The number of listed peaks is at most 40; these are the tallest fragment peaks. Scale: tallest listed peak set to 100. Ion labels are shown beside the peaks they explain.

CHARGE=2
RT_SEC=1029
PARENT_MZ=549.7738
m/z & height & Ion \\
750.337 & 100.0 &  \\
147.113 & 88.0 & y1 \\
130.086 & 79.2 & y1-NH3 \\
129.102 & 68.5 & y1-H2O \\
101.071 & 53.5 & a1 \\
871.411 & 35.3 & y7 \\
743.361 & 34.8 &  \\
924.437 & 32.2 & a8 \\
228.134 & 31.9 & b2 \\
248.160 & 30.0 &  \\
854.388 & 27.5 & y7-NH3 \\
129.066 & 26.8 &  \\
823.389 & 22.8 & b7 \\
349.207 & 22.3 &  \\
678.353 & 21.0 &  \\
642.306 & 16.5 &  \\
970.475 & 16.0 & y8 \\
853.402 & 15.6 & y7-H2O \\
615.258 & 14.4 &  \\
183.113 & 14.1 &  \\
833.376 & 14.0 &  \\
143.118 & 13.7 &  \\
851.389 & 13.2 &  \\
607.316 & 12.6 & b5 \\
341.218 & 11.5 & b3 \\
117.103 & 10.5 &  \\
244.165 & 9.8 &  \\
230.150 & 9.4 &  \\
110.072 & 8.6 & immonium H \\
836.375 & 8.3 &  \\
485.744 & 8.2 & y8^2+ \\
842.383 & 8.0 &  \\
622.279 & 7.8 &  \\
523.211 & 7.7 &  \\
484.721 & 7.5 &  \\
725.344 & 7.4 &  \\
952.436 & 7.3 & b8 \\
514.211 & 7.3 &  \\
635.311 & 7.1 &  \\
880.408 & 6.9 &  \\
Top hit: QVLEHESEK - very strong, 99%
Modified residues: none
Theoretical neutral mass: 1097.5353 Da
Error: -2.1 ppm
Explained intensity: 55%
Source protein: Ubiquitin carboxyl-terminal hydrolase (USP27X, F6YCB2)
Protein positions: 421-429
Precursor neutral mass: 1097.533 Da

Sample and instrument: This one is from Equus caballus. Sample conditions: material: synovial fluid; extract: ProteoMiner depleted. The protease used was trypsin. Instrument for these spectra: Q Exactive.